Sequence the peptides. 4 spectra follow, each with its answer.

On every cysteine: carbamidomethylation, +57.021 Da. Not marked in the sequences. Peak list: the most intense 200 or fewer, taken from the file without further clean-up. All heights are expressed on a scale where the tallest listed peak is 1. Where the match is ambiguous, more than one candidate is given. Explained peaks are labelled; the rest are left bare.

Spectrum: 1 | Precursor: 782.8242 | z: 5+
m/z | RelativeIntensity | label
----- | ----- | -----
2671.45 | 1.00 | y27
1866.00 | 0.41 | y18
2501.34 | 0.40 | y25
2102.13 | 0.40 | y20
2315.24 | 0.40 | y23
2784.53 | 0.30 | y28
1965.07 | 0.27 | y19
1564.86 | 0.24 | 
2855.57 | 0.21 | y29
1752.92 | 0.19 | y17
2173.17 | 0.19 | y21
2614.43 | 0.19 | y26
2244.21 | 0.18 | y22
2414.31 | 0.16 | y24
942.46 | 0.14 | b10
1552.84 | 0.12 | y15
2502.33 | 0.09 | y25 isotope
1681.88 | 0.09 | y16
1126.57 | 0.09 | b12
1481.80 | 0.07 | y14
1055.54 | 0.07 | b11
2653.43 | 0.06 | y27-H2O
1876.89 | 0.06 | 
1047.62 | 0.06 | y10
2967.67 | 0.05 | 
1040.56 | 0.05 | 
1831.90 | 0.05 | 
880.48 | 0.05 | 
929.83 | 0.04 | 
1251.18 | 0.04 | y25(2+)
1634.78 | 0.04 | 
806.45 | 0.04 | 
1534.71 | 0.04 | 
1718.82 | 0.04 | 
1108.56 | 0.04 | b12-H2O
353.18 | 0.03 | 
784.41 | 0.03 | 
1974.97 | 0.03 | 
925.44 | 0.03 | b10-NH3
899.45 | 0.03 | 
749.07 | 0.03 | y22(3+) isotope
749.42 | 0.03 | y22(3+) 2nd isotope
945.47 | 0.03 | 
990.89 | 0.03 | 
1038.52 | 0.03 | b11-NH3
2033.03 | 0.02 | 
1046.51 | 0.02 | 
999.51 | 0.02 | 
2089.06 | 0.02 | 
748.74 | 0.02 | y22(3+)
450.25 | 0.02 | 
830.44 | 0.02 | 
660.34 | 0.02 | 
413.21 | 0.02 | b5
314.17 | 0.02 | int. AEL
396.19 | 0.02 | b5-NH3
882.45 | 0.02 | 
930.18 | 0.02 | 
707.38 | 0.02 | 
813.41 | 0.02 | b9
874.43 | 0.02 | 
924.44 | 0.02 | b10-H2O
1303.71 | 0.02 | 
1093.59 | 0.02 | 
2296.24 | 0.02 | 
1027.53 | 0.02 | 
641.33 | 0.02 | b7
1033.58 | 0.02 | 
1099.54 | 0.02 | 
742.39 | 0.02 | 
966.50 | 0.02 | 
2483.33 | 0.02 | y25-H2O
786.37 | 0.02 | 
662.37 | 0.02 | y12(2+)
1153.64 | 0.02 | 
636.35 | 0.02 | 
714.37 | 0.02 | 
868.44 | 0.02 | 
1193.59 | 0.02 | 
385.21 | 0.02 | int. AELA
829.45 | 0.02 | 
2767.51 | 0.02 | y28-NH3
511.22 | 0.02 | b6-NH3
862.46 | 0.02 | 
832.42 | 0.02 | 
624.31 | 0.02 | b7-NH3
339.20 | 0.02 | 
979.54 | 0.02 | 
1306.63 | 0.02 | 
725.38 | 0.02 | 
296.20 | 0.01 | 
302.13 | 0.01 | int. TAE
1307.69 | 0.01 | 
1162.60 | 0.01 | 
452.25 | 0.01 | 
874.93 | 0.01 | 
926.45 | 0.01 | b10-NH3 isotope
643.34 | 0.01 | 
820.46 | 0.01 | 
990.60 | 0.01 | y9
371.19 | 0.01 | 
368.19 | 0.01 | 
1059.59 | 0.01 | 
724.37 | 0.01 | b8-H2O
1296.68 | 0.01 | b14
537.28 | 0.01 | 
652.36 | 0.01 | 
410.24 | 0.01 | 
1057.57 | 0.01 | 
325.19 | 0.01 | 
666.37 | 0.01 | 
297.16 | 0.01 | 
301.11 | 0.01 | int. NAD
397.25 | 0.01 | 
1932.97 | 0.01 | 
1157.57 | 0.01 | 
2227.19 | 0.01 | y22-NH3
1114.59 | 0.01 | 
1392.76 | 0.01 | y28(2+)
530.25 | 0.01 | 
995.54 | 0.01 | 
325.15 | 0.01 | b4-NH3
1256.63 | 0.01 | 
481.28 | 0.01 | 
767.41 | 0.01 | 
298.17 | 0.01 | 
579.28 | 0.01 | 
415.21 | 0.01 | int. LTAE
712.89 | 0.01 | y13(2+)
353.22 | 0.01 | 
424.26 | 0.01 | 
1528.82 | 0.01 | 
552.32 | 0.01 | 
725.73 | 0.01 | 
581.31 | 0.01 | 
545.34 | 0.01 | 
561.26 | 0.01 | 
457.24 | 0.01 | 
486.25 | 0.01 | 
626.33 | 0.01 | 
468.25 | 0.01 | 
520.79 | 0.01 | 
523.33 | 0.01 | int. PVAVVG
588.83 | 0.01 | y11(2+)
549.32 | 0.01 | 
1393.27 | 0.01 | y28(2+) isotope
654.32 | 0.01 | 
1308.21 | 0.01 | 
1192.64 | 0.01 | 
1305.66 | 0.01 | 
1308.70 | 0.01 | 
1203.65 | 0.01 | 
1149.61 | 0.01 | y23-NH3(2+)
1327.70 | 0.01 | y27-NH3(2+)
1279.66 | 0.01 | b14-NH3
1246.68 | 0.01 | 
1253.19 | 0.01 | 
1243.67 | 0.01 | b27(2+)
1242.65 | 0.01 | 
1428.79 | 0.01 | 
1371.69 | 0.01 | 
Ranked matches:
* GVANADLTAELALGLSVAAAHVLAEAGTFEGHRPVAVVGR, probability 99%
Modified residues: none
Chemical formula: C172H281N51O53
Bond coverage: 25 of 39

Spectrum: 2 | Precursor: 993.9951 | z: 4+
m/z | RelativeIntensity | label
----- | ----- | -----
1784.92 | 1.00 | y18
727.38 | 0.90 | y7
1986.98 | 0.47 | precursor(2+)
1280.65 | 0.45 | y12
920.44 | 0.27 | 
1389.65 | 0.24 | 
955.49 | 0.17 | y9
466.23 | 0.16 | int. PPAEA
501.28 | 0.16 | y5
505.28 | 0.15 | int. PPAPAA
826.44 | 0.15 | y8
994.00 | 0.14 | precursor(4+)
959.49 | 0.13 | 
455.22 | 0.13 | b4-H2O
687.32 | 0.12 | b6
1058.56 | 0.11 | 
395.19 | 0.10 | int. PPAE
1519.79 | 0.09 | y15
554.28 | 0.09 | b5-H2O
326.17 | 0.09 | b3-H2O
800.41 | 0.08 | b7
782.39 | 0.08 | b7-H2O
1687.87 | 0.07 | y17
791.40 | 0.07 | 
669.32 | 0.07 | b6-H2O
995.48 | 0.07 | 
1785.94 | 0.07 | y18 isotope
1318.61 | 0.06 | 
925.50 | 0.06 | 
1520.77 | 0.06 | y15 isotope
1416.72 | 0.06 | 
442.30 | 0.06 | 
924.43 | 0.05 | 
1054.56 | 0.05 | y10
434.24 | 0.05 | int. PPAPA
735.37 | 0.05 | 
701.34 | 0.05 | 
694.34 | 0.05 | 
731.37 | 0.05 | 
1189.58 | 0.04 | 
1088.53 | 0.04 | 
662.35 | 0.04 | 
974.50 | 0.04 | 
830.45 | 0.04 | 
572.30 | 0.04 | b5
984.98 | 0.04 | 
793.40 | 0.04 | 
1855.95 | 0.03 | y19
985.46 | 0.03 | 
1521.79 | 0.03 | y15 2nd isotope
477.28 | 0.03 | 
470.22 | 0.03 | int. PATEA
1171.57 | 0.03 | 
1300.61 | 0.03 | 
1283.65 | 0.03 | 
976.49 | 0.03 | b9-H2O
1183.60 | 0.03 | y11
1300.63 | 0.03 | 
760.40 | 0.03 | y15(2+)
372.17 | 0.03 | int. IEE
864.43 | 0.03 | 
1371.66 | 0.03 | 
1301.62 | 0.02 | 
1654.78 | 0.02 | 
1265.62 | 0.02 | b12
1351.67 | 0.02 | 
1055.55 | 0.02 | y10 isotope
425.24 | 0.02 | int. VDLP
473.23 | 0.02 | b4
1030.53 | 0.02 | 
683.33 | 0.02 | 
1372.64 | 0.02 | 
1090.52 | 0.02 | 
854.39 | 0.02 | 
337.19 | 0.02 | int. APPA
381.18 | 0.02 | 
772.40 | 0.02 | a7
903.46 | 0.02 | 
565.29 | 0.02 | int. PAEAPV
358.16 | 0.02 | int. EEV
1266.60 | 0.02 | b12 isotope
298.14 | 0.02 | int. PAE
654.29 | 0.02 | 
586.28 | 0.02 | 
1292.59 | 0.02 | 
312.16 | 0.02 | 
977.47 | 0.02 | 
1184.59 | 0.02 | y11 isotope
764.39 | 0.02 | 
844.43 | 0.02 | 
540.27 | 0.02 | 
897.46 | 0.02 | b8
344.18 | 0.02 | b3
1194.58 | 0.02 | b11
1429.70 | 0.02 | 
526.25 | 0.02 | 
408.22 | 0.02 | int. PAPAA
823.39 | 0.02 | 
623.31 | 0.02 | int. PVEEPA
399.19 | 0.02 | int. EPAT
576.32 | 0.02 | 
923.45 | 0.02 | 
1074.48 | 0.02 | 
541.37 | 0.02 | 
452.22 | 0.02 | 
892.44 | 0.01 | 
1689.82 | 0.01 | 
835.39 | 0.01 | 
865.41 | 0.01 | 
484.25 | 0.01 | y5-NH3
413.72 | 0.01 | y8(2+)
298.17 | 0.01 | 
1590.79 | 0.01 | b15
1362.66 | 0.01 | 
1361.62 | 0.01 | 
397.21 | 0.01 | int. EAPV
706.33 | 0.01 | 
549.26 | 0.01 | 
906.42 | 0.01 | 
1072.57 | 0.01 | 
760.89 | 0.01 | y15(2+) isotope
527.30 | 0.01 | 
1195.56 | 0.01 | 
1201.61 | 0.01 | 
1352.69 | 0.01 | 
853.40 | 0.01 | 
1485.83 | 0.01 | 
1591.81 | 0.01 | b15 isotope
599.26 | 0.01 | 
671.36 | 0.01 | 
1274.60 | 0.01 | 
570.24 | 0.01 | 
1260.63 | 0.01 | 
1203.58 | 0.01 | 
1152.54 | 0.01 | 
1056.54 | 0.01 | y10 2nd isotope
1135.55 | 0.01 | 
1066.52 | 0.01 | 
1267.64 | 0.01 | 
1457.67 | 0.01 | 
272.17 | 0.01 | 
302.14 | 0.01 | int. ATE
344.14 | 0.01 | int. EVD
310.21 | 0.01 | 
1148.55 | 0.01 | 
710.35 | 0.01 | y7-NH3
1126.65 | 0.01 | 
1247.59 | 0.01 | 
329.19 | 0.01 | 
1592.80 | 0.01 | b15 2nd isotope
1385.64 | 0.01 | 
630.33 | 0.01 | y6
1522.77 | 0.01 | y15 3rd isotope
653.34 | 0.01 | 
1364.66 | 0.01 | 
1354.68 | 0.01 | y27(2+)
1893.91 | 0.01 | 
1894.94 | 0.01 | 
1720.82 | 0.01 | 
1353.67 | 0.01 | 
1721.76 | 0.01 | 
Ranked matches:
* TIEEVDLPPAEAPVEEPATEAPPAPAAPEVEVPEPTAGR, probability 99%
Modified residues: none
Chemical formula: C175H274N42O63
Bond coverage: 21 of 38

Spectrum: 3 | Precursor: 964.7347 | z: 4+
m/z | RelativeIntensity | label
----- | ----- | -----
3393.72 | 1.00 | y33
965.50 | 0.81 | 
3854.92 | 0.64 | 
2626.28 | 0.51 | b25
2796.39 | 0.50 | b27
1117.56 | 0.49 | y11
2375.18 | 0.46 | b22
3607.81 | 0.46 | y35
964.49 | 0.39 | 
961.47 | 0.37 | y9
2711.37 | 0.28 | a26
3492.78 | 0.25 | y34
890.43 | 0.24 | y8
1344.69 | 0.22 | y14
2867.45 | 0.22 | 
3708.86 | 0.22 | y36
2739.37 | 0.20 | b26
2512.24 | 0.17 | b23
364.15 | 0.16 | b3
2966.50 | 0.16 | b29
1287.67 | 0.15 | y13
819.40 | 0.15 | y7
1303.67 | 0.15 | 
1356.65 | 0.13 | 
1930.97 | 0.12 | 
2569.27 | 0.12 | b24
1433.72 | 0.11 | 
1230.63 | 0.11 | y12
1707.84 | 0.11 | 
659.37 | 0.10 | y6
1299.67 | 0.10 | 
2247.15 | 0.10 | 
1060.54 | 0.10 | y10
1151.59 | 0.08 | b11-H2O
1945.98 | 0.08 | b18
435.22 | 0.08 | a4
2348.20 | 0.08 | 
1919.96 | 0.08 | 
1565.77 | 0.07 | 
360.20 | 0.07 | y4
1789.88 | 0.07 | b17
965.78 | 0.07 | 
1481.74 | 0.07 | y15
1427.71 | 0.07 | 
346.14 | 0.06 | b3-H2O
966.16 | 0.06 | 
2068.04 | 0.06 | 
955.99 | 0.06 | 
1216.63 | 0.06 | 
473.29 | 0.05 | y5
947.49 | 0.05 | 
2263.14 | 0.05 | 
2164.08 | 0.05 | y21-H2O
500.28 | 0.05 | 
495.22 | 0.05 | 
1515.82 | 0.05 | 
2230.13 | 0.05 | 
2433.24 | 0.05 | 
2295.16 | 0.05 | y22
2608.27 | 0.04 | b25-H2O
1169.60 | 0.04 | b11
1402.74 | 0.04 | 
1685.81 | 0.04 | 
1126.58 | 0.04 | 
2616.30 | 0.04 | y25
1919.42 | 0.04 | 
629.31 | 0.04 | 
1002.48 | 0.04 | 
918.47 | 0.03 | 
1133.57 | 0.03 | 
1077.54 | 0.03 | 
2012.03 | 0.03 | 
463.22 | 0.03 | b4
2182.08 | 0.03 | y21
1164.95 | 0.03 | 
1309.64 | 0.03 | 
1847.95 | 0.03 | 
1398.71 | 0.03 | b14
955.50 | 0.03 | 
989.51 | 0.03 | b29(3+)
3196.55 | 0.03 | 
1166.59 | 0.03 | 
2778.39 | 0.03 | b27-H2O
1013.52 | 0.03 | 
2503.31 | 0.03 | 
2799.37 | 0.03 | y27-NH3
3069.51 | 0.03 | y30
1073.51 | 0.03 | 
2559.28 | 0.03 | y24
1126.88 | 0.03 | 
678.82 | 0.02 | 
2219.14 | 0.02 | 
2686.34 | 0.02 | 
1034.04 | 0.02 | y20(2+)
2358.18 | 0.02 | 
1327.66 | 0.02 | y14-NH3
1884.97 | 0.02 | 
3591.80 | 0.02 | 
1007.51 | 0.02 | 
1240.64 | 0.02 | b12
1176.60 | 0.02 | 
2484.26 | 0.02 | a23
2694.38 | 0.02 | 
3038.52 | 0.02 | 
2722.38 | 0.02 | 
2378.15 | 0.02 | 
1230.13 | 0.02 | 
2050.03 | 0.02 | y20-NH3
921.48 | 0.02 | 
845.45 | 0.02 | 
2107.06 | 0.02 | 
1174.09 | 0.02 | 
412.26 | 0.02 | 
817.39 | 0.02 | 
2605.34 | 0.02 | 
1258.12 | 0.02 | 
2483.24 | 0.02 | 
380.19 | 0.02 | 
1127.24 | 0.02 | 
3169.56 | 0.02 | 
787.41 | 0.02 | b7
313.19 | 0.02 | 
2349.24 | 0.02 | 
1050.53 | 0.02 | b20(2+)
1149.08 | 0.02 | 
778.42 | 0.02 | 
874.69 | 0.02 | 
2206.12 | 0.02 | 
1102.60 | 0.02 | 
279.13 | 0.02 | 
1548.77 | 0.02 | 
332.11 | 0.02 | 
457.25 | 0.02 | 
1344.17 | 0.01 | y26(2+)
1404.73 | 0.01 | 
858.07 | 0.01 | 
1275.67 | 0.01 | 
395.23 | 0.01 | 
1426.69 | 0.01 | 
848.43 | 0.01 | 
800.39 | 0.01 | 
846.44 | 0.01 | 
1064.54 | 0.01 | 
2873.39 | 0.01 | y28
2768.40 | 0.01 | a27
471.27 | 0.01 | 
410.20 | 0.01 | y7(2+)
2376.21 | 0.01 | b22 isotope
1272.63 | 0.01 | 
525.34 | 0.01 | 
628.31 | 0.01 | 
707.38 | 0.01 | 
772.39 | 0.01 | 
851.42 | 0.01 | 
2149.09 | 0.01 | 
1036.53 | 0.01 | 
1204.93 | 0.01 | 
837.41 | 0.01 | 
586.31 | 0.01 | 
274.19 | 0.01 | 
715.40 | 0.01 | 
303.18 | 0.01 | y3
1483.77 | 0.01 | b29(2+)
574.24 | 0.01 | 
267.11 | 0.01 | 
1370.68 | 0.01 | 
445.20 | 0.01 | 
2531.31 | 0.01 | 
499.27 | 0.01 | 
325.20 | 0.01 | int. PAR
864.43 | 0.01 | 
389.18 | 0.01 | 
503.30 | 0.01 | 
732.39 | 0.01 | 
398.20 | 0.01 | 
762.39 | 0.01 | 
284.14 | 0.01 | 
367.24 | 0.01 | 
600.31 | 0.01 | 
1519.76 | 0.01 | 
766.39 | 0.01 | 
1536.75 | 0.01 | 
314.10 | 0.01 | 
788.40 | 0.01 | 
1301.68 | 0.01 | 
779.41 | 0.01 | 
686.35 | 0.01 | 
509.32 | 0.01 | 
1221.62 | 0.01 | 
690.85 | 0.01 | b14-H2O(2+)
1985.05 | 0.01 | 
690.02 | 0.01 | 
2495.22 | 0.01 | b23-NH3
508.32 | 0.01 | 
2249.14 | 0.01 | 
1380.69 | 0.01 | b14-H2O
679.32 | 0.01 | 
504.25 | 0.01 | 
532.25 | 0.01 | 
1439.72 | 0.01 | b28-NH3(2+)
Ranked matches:
* FTDVPARPVGEAGTYLDRPGFQHGGIGVAACWLGGAR, probability 99%
Modified residues: only the fixed ones
Chemical formula: C172H259N51O49S
Bond coverage: 28 of 36

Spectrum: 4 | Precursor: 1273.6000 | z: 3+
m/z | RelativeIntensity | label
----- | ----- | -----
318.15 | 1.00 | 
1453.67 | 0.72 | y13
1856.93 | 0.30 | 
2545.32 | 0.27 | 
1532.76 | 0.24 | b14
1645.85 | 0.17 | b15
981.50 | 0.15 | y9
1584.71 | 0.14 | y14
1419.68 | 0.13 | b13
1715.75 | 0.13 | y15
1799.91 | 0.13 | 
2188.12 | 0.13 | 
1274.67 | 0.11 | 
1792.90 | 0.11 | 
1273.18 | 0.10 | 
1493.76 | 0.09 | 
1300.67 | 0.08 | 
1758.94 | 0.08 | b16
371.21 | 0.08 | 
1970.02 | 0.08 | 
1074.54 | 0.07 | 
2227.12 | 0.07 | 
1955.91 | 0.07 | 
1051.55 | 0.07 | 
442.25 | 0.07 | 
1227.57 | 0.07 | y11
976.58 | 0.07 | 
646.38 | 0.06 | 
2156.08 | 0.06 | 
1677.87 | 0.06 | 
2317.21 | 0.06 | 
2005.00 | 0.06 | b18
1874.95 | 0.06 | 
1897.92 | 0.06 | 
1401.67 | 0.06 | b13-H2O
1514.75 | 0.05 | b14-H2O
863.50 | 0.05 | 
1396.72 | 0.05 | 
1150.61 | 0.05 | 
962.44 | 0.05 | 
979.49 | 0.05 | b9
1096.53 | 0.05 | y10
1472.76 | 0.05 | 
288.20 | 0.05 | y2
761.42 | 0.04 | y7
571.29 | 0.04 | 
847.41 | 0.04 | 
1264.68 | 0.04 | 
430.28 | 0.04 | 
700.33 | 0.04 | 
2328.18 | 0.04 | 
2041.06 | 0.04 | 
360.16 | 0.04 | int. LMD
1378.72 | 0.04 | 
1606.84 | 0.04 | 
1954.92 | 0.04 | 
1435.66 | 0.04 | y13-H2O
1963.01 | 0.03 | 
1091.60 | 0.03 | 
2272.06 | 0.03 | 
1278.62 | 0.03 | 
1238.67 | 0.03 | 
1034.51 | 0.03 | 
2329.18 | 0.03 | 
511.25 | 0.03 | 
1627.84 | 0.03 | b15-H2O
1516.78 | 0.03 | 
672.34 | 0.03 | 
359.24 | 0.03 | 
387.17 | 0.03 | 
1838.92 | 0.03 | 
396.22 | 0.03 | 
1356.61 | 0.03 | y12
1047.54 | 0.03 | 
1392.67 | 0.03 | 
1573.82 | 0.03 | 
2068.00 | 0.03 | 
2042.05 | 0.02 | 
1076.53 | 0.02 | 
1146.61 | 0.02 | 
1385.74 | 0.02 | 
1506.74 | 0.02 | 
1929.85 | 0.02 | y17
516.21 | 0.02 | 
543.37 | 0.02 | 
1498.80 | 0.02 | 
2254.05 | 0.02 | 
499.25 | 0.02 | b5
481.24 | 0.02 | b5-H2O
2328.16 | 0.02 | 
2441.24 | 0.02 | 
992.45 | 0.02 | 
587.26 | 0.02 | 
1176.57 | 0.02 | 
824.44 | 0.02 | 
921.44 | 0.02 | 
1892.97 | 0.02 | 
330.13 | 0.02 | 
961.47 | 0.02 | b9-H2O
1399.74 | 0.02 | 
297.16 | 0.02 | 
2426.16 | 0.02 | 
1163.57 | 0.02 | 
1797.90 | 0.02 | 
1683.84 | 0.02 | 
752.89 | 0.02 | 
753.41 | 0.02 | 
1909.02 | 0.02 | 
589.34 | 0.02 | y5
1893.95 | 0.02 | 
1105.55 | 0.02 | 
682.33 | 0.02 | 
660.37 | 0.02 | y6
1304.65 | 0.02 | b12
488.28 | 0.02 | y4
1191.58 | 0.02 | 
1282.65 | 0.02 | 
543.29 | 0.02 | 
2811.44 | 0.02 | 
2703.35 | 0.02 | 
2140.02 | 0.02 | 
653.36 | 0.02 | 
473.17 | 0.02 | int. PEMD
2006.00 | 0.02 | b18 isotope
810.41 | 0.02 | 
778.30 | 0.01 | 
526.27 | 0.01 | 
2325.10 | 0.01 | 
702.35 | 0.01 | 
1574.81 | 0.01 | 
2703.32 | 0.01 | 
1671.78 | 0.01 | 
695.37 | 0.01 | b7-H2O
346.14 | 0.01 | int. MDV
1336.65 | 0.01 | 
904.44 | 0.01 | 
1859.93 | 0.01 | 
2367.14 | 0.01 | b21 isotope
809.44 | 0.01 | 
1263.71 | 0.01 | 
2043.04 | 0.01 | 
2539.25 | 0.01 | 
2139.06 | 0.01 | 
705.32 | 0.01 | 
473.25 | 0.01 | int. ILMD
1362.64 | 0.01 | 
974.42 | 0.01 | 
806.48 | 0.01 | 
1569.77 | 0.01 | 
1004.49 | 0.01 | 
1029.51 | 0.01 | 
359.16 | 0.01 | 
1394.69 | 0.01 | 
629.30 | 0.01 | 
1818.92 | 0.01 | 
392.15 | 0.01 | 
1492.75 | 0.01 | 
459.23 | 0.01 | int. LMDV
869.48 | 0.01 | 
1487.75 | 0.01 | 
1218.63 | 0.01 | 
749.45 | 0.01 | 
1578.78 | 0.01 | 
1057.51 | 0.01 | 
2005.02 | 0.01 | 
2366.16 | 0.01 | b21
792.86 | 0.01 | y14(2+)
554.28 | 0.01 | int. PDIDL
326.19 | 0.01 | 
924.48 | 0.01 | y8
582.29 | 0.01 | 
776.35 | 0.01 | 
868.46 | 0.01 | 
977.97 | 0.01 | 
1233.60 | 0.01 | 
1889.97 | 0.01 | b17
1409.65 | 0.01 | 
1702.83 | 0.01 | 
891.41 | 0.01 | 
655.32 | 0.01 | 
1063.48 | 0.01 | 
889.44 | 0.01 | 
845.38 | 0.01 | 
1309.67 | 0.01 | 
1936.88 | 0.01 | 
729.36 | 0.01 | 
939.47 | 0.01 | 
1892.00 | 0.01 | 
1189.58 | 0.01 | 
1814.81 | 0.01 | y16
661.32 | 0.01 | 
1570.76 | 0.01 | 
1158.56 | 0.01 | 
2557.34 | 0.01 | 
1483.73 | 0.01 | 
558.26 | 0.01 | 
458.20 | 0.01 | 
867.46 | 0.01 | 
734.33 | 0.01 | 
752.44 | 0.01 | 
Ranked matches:
* EGIQALTEHPDIDLILMDVMMPEMDGYTATAEIR, probability 99%
Modified residues: none
Chemical formula: C164H264N40O56S4
Bond coverage: 22 of 33

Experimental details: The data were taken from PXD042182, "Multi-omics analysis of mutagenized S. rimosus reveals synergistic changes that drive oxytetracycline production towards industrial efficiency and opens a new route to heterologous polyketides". Species: Streptomyces rimosus subsp. rimosus. Conditions of this sample: material: cells. The proteins underwent trypsin digestion. Source instrument: Q Exactive HF. Note that fragments of known charge are reported as if singly charged.